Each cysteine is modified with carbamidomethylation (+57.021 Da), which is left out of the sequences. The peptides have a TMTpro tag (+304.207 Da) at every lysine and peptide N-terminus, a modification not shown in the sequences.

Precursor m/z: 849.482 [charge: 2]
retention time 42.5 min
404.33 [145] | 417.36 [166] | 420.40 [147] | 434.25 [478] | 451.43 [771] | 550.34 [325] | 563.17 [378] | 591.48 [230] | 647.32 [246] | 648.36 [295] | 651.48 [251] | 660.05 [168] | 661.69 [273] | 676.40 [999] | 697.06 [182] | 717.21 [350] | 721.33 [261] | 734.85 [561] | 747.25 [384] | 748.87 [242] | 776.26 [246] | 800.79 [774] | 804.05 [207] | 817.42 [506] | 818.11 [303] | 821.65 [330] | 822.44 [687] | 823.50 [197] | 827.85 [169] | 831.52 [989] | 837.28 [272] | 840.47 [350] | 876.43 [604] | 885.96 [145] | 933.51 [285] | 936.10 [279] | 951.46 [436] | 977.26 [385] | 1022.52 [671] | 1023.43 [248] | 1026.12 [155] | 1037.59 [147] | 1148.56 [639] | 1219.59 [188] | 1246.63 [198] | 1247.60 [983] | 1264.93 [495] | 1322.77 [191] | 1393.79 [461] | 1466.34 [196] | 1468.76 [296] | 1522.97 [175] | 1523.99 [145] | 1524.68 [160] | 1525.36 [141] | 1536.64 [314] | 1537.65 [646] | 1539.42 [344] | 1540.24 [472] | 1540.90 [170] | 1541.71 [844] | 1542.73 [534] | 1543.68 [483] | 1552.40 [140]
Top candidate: EEIAETGNVK
Probability: 99%
Mods: only the fixed ones
Elemental formula: C61[13C]14H126N14[15N]4O25
Theoretical neutral mass: 1696.9493 Da
Bond coverage: 8 of 9
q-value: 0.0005
Organism: Mus musculus
Residues the ladder does not order: G7-N8
Assignments:
- 676.40: b3
- 1247.60: b9
- 451.43: y1
- 822.44: y5
- 1022.52: y7
- 1148.56: b8
- 876.43: b5
- 434.25: b1
- 951.46: y6
- 747.25: b4
- 563.17: b2
- 840.47: prec-H2O++
- 550.34: y2
- 648.36: a3
- 933.51: y6-H2O
- 721.33: y4
- 1023.43: y7 isotope
- 647.32: y3-NH3
- 1246.63: y9-H2O
- 823.50: y5 isotope
- 1219.59: a9

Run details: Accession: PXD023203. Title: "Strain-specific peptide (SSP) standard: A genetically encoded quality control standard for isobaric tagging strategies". Sample source (organism): Mus musculus. Sample details: material: liver; mixed channels: liver from 8 mouse strains (129S1/SvImJ, A/J, C57BL/6J, CAST/EiJ, NOD/ShiLtJ, NZO/HlLtJ, PWK/PhJ, WSB/EiJ). Enzyme used for proteolysis: trypsin. Tandem mass spectra were obtained on Orbitrap Eclipse by means of CID fragmentation. Expect fragment mass errors of up to 0.5 m/z.